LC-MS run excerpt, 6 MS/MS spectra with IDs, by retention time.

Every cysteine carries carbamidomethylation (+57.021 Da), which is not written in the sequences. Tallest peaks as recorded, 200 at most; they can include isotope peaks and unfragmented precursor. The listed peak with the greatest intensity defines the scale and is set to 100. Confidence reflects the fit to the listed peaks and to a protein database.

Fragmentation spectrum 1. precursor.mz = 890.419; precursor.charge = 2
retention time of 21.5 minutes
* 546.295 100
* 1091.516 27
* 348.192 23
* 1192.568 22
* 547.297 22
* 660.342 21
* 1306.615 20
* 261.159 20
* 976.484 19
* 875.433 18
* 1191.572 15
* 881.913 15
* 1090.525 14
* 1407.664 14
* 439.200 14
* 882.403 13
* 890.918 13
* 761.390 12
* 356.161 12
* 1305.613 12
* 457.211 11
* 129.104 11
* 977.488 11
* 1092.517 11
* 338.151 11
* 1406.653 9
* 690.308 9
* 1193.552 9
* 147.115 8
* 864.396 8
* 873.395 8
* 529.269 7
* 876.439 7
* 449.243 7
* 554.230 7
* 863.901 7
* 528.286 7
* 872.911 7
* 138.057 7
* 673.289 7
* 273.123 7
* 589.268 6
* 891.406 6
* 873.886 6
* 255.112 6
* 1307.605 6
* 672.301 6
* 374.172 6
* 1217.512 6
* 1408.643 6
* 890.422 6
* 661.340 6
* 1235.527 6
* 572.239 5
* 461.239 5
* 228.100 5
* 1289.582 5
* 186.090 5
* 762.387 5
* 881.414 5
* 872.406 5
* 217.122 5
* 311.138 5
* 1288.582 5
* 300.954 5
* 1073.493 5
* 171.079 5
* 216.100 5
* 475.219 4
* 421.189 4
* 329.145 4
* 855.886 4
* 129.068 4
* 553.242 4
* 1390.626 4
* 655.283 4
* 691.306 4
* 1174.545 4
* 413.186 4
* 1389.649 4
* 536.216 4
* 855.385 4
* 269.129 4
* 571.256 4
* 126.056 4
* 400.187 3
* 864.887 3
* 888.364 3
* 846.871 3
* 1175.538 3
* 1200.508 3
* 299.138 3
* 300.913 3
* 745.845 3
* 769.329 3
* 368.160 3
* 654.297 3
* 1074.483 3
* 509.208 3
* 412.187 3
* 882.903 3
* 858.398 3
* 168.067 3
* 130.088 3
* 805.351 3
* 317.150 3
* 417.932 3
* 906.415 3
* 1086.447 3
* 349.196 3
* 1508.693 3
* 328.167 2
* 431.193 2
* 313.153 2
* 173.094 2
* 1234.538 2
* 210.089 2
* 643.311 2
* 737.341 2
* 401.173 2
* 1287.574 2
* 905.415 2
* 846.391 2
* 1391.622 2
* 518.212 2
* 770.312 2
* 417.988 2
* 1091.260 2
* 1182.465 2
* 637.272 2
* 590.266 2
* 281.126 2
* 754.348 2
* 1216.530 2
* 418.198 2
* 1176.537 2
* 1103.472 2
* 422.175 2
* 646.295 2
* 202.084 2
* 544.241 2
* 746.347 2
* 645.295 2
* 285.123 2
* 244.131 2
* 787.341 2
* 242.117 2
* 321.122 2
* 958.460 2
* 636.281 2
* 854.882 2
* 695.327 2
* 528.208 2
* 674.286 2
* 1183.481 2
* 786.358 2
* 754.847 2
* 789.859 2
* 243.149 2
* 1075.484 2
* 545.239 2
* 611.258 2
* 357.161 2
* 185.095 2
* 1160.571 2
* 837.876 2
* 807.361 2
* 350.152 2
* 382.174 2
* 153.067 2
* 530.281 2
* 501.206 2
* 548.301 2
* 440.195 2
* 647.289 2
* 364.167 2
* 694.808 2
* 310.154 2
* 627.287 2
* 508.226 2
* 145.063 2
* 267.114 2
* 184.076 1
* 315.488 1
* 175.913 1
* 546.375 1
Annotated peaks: 129.068: b2, 129.104: y1-H2O, 130.088: y1-NH3, 145.063: int GS, 147.115: y1, 184.076: int SN-H2O, 186.090: b3, 202.084: int SN, 216.100: int TN, 243.149: y2-H2O, 244.131: y2-NH3, 255.112: b4-H2O, 261.159: y2, 273.123: b4, 299.138: int TTN-H2O, 313.153: int TNP, 317.150: int TTN, 348.192: y3, 349.196: y3+i, 356.161: b5-H2O, 374.172: b5, 400.187: int NPTS, 418.198: int TTNT, 431.193: int TNTN, 449.243: y4, 457.211: b6-H2O, 475.219: b6, 528.286: y5-H2O, 529.269: y5-NH3, 546.295: y5, 547.297: y5+i, 548.301: y5+2i, 571.256: b7-H2O, 572.239: b7-NH3, 589.268: b7, 590.266: b7+i, 643.311: y6-NH3, 660.342: y6, 661.340: y6+i, 672.301: b8-H2O, 673.289: b8-NH3, 690.308: b8, 691.306: b8+i, 695.327: y13-NH3^2, 745.845: y14-NH3^2, 746.347: y14-NH3^2+i, 761.390: y7, 762.387: y7+i, 786.358: b9-H2O, 787.341: b9-NH3, 846.391: y17-NH3^2, 858.398: y8-NH3, 875.433: y8, 876.439: y8+i, 881.414: precursor-H2O^2, 881.913: precursor-NH3^2, 890.422: precursor^2, 905.415: b10, 906.415: b10+i, 958.460: y9-H2O, 976.484: y9, 977.488: y9+i, 1073.493: y10-NH3, 1090.525: y10, 1103.472: b12-NH3, 1174.545: y11-NH3, 1191.572: y11, 1192.568: y11+i, 1216.530: b13-H2O, 1217.512: b13-NH3, 1234.538: b13, 1288.582: y12-NH3, 1289.582: y12-NH3+i, 1305.613: y12, 1389.649: y13-NH3, 1406.653: y13, 1407.664: y13+i
Candidate sequences: {"AGGSTTNTNTNTNPTSNK": "99%"}
Modified residues: none | Calculated monoisotopic mass: 1778.8031 Da | Bonds covered: 16 of 17 | Source protein: Peptidoglycan hydrolase (RAK27_15350, A0AAW9KA68) | Residues: 747-764 | Order taken from the database: A1-G2

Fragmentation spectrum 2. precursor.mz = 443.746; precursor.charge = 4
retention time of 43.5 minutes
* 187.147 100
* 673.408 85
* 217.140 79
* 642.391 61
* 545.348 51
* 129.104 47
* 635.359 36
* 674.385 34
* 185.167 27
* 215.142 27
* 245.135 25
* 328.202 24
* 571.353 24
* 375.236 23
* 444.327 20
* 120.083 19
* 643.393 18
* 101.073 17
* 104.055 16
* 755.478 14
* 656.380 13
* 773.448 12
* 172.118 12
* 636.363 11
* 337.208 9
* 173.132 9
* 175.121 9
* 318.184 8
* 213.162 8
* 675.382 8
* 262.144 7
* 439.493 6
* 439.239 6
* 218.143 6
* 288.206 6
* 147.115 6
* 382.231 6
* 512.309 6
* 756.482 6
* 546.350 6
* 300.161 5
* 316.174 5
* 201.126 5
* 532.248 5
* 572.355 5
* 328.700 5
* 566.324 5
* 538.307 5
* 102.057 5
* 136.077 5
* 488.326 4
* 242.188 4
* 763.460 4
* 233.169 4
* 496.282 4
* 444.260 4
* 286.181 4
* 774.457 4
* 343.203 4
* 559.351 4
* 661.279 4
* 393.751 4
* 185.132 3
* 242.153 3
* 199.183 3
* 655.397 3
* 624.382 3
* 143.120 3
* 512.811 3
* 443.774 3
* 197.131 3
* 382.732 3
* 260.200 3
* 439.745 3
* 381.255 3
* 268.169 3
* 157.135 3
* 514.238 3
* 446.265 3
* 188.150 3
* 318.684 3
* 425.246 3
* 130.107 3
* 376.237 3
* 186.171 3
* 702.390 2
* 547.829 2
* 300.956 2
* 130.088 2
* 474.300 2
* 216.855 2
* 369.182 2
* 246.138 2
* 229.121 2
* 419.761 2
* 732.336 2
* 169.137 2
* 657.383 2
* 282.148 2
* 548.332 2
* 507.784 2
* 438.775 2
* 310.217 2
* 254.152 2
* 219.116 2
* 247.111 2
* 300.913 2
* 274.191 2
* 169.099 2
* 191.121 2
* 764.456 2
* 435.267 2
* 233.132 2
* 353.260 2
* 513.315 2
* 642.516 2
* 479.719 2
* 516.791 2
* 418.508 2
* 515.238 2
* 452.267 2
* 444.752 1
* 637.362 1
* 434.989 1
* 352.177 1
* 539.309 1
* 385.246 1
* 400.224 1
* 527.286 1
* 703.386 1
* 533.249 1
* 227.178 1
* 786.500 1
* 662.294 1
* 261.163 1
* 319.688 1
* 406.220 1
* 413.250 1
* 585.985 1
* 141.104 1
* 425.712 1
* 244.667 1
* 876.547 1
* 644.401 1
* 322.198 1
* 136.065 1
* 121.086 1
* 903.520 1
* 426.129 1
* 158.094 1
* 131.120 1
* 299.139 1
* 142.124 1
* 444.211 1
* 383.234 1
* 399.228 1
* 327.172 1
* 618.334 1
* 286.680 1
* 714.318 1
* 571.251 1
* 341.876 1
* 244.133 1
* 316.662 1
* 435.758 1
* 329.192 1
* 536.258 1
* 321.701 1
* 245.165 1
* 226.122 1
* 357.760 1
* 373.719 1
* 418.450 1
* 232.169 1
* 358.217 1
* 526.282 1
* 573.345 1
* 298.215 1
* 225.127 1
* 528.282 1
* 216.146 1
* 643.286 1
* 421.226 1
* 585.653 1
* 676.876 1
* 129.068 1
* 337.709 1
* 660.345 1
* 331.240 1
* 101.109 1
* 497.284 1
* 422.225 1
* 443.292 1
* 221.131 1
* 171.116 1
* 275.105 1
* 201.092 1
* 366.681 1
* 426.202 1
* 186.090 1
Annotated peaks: 101.073: a1, 101.109: immonium K, 102.057: immonium E, 120.083: immonium F, 121.086: immonium F+i, 136.077: immonium Y, 158.094: y1-NH3, 175.121: y1, 275.105: b2-NH3, 288.206: y2, 318.184: y5^2, 318.684: y5^2+i, 341.876: y8^3, 358.217: y3-NH3, 373.719: y6-NH3^2, 375.236: y3, 376.237: y3+i, 382.231: y6^2, 382.732: y6^2+i, 383.234: y6^2+2i, 438.775: y7^2, 439.239: precursor-H2O^4, 439.493: precursor-NH3^4, 439.745: precursor-NH3^4+i, 512.309: y8^2, 512.811: y8^2+i, 513.315: y8^2+2i, 532.248: b4-NH3, 533.249: b4-NH3+i, 538.307: y4, 539.309: y4+i, 547.829: y9^2, 548.332: y9^2+i, 618.334: y5-NH3, 635.359: y5, 636.363: y5+i, 637.362: y5+2i, 676.876: y11^2, 732.336: b6-NH3, 763.460: y6, 876.547: y7
Candidate sequences: {"QYKEEAFLKPYSLR": "99%"}
Modified residues: none | Calculated monoisotopic mass: 1770.9305 Da | Bonds covered: 10 of 13 | Source protein: Glutathione biosynthesis bifunctional protein GshAB (gshAB, A0AAW9KDN7) | Residues: 413-426 | Order taken from the database: Q1-K3

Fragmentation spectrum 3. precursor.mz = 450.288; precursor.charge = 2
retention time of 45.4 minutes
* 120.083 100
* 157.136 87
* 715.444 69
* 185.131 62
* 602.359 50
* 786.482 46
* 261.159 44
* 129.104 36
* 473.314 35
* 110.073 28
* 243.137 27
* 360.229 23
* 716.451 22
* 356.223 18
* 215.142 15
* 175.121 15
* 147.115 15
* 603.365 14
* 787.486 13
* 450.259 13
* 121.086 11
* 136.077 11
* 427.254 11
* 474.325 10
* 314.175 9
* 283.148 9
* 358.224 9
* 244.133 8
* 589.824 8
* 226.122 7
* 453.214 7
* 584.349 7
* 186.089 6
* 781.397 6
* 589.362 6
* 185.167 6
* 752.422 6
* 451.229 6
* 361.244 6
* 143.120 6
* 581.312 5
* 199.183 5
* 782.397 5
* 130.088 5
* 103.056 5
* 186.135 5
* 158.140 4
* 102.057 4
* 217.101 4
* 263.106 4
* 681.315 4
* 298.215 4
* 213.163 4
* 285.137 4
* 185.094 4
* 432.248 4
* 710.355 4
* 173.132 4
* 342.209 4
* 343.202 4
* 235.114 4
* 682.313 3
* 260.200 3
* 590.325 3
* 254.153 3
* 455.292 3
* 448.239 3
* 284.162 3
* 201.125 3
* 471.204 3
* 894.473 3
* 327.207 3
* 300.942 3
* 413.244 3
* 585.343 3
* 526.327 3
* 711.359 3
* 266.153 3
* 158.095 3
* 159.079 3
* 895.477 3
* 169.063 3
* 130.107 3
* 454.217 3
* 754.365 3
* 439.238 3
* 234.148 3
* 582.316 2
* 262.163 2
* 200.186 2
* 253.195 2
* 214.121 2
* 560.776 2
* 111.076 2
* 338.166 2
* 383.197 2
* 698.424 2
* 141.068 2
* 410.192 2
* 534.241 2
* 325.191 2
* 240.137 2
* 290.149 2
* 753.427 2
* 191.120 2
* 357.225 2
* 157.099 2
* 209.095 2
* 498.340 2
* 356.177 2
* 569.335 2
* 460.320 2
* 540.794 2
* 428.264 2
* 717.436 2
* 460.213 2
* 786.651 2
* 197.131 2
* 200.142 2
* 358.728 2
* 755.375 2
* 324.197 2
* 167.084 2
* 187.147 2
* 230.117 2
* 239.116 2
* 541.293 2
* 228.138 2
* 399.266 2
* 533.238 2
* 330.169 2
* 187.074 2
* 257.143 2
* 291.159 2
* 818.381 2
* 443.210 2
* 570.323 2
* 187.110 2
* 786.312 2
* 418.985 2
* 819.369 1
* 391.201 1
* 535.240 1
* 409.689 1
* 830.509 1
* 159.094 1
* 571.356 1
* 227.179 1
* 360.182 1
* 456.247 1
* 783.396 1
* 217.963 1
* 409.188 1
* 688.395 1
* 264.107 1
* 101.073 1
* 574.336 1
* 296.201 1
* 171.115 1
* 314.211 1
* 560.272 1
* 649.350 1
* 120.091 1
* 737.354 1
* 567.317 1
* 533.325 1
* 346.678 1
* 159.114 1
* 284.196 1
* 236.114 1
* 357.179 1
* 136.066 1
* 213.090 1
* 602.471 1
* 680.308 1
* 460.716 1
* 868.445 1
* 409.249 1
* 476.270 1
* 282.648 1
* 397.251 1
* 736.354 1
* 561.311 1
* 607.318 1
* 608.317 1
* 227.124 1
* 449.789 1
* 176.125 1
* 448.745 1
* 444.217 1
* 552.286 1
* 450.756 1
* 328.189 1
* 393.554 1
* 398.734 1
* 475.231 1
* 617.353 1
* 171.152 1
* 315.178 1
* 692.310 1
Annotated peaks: 102.057: immonium E, 129.104: y1-H2O, 130.088: y1-NH3, 130.107: y1-H2O+i, 147.115: y1, 157.136: a2, 158.140: a2+i, 185.131: b2, 185.167: int LV-CO, 186.135: b2+i, 213.163: int LV, 214.121: int VN, 215.142: int IE-CO, 243.137: int IE, 244.133: y2-NH3, 261.159: y2, 262.163: y2+i, 298.215: b3, 314.175: int AIE, 315.178: int AIE+i, 324.197: int ELV-H2O, 327.207: int LVN, 342.209: int ELV, 343.202: y3-NH3, 356.223: int IEL, 357.225: int IEL+i, 358.224: y6^2, 358.728: y6^2+i, 360.229: y3, 409.249: b4-H2O, 455.292: int IELV, 473.314: y4, 584.349: y5-H2O, 602.359: y5, 603.365: y5+i, 698.424: y6-NH3, 715.444: y6, 716.451: y6+i, 786.482: y7, 787.486: y7+i
Candidate sequences: {"LAIELVNK": "99%"}
Modified residues: none | Calculated monoisotopic mass: 898.5488 Da | Bonds covered: 7 of 7 | Order taken from the database: none

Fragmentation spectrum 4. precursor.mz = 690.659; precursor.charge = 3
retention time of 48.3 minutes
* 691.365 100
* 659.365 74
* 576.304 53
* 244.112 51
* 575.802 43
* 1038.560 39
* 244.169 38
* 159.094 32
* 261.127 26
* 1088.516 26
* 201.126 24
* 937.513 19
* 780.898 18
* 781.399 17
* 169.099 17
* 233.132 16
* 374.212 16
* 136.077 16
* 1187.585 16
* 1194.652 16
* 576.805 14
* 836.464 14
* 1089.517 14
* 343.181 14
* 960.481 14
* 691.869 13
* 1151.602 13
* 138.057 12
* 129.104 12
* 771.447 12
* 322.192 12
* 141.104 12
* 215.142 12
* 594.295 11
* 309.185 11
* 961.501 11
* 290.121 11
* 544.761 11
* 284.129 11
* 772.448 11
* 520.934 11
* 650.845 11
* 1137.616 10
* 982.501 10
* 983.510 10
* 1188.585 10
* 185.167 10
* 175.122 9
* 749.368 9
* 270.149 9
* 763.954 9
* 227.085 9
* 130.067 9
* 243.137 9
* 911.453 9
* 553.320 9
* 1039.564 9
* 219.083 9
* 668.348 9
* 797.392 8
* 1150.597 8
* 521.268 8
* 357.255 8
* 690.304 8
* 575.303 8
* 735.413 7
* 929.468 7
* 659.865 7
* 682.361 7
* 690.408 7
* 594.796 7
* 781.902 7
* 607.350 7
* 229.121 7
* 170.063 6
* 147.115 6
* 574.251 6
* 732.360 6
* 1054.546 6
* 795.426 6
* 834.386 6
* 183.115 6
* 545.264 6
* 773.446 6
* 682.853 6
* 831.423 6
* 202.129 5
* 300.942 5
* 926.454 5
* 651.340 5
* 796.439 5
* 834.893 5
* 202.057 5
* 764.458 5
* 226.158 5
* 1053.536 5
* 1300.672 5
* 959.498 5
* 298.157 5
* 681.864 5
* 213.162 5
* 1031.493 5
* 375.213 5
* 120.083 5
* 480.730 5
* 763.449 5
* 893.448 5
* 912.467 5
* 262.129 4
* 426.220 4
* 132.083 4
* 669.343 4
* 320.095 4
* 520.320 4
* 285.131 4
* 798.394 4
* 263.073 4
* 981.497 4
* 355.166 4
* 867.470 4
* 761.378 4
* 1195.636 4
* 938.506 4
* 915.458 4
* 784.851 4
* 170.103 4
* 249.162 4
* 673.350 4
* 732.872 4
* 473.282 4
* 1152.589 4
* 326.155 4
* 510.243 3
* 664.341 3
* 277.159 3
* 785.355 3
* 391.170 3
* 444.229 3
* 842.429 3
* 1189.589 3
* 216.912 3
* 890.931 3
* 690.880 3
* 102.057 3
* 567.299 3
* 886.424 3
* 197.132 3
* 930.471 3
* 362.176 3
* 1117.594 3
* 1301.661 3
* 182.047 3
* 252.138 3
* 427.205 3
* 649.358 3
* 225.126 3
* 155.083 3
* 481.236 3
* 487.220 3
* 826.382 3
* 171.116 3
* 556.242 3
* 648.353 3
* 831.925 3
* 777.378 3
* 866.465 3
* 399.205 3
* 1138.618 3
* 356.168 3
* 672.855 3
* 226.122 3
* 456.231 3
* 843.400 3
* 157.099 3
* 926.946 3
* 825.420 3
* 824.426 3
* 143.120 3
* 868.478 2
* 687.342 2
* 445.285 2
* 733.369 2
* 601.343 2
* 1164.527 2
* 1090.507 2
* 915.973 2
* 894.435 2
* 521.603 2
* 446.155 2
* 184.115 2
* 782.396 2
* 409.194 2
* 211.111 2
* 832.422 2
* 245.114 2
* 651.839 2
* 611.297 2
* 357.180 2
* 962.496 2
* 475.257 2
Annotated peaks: 120.083: immonium F, 136.077: immonium Y, 155.083: b2-CH4SO, 175.122: y1, 219.083: b2, 226.122: b3-CH4SO, 290.121: b3, 322.192: y2, 574.251: y9-NH3^2, 749.368: y6, 784.851: y13^2, 785.355: y13^2+i, 834.386: y14^2, 834.893: y14^2+i, 886.424: y7, 890.931: y15^2, 926.454: y16^2, 1164.527: y9
Candidate sequences: {"AM[Oxidation]AIVADAFYDHPSQDFR": "90%"}
Modified residues: oxidation on M2 | Calculated monoisotopic mass: 2068.9313 Da | Bonds covered: 9 of 17 | Source protein: UDP-N-acetylmuramoyl-L-alanyl-D-glutamate--2,6-diaminopimelate ligase (murE, A0AAW9JXV3) | Residues: 87-104 | Order taken from the database: A1-M2, A6-F9, Y10-D11, P13-D16
Likely also present: WGVTTTQSYLPK (2+), giving 147.115: y1, 244.112: b2, 244.169: y2, 343.181: b3, 357.255: y3, 444.229: b4, 520.320: y4, 607.350: y5, 735.413: y6, 836.464: y7, 937.513: y8, 1038.560: y9, 1194.652: y11

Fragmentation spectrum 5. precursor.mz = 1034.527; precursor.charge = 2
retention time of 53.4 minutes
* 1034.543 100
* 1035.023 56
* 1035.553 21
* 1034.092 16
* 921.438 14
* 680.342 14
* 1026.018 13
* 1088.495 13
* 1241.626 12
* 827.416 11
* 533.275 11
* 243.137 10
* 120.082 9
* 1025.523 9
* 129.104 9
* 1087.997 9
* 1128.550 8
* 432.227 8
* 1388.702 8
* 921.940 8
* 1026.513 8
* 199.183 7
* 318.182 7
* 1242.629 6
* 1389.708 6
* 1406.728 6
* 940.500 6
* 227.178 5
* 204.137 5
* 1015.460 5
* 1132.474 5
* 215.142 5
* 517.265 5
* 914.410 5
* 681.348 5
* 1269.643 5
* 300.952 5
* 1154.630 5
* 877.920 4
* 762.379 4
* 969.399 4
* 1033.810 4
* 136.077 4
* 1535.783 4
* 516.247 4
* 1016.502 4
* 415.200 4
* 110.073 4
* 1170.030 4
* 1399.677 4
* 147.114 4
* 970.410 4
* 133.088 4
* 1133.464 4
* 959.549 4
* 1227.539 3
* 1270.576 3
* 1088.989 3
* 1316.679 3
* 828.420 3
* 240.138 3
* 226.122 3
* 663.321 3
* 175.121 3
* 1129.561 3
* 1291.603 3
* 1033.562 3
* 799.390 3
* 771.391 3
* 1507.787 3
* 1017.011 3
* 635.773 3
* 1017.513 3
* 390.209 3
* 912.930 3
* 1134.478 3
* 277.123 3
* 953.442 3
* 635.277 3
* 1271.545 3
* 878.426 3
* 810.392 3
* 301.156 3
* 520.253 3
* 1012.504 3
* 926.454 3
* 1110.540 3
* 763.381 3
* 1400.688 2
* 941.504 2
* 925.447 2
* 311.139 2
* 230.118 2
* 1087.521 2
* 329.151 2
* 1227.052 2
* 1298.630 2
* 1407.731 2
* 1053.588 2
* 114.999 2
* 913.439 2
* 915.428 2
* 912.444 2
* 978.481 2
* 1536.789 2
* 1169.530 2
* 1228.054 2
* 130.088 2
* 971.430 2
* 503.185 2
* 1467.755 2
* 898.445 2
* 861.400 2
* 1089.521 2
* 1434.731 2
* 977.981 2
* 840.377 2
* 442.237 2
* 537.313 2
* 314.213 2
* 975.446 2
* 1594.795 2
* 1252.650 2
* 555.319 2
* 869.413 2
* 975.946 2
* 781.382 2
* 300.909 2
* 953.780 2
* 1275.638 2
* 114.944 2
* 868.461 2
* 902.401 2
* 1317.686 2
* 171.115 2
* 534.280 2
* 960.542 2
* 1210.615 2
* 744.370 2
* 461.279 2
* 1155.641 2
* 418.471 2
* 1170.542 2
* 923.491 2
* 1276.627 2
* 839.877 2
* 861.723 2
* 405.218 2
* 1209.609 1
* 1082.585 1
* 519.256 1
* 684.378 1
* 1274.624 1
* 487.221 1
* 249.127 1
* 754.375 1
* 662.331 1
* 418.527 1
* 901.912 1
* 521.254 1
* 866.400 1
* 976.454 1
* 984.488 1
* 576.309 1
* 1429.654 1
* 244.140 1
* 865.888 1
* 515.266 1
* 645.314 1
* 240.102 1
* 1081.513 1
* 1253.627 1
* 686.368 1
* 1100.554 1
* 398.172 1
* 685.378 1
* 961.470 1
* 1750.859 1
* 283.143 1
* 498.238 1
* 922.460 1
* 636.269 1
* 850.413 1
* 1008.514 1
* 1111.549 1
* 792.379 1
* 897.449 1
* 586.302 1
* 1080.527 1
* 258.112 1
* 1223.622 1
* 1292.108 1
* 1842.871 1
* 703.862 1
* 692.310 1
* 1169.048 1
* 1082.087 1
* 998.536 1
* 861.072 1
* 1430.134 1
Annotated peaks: 110.073: immonium H, 120.082: immonium F, 129.104: y1-H2O, 130.088: y1-NH3, 147.114: y1, 199.183: a2, 204.137: y2, 215.142: int TL, 227.178: b2, 249.127: int FT, 301.156: y3-NH3, 314.213: b3, 318.182: y3, 415.200: y4-NH3, 432.227: y4, 515.266: y5-H2O, 516.247: y5-NH3, 533.275: y5, 534.280: y5+i, 662.331: b6, 663.321: y6-NH3, 680.342: y6, 681.348: y6+i, 703.862: y12^2, 771.391: a7, 781.382: b7-H2O, 799.390: b7, 810.392: y7-NH3, 827.416: y7, 828.420: y7+i, 869.413: y15-NH3^2, 877.920: y15^2, 878.426: y15^2+i, 912.444: y16-H2O^2, 912.930: y16-NH3^2, 913.439: y16-NH3^2+i, 914.410: b8, 921.438: y16^2, 921.940: y16^2+i, 940.500: y8, 941.504: y8+i, 961.470: b17^2, 977.981: y17^2, 978.481: y17^2+i, 1015.460: b9, 1025.523: precursor-H2O^2, 1026.018: precursor-NH3^2, 1026.513: precursor-NH3^2+i, 1053.588: y9, 1100.554: a10, 1110.540: b10-H2O, 1111.549: b10-H2O+i, 1128.550: b10, 1129.561: b10+i, 1154.630: y10, 1155.641: y10+i, 1223.622: b11-H2O, 1241.626: b11, 1242.629: b11+i, 1252.650: y11-NH3, 1269.643: y11, 1388.702: b12, 1389.708: b12+i, 1406.728: y12, 1407.731: y12+i, 1507.787: y13, 1535.783: b13, 1536.789: b13+i, 1594.795: y14, 1750.859: b15
Candidate sequences: {"LISCSTHDTLLFFTNNGK": "99%"}
Modified residues: only the fixed ones | Calculated monoisotopic mass: 2067.0095 Da | Bonds covered: 17 of 17 | Source protein: DNA gyrase subunit A (gyrA, A0AAW9K1X2) | Residues: 548-565 | Order taken from the database: none

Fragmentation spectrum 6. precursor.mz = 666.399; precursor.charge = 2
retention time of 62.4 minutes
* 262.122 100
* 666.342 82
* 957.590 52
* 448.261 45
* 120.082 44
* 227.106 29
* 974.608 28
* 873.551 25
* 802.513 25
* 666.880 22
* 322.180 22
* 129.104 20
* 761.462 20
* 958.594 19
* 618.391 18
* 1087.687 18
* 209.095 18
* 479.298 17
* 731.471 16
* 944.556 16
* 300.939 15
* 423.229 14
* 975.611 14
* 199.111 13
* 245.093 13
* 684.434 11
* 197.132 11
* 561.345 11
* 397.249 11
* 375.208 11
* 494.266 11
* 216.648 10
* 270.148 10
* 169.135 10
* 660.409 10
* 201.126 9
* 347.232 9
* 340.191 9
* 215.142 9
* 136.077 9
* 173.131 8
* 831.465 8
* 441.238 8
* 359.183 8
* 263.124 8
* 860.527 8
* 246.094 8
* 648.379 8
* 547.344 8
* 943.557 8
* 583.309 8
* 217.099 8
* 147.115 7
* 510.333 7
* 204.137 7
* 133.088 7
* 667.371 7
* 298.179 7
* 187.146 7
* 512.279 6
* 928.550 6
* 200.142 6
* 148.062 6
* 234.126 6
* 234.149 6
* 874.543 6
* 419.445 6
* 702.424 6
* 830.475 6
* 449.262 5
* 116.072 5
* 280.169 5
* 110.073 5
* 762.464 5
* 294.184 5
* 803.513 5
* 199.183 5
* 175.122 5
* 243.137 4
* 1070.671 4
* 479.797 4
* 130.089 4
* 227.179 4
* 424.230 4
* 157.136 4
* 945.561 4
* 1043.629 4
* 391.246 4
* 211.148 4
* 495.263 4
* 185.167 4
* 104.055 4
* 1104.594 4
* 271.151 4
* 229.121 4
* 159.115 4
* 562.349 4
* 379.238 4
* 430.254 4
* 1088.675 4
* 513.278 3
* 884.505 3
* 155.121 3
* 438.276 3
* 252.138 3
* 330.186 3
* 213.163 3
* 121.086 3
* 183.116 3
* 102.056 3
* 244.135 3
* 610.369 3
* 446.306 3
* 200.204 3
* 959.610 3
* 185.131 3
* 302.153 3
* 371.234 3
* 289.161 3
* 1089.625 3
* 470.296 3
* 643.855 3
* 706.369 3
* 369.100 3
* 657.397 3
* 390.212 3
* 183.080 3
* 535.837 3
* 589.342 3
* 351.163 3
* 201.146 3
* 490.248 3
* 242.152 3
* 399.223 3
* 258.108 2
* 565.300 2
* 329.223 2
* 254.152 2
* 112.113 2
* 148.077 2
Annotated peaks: 120.082: immonium F, 121.086: immonium F+i, 129.104: y1-H2O, 130.089: y1-NH3, 147.115: y1, 204.137: y2, 234.126: a2, 245.093: b2-NH3, 262.122: b2, 263.124: b2+i, 280.169: int PVT-H2O, 298.179: int PVT, 302.153: int PFG, 375.208: b3, 397.249: int PVTV, 448.261: y4, 449.262: y4+i, 470.296: y9-H2O^2, 479.298: y9^2, 479.797: y9^2+i, 510.333: int PVTVL, 535.837: y10^2, 561.345: y5, 562.349: y5+i, 657.397: precursor-H2O^2, 660.409: y6, 761.462: y7, 762.464: y7+i, 860.527: y8, 957.590: y9, 958.594: y9+i, 1070.671: y10
Candidate sequences: {"FNLPVTVLPFGK": "99%"}
Modified residues: none | Calculated monoisotopic mass: 1330.7649 Da | Bonds covered: 9 of 11 | Source protein: Alpha-keto-acid decarboxylase (RAK27_02495, A0AAW9JPW6) | Residues: 232-243 | Order taken from the database: F1-N2, P9-F10

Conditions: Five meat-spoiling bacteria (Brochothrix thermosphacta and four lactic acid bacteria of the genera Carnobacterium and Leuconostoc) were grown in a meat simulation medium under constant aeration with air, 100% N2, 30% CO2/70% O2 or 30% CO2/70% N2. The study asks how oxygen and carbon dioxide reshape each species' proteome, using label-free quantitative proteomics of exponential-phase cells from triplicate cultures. Recorded for this sample: material: bacterial cells; medium: meat simulation medium; time: exponential growth phase. The protease used was trypsin. The fragmentation method was HCD, and the measurements were made on Q Exactive HF-X.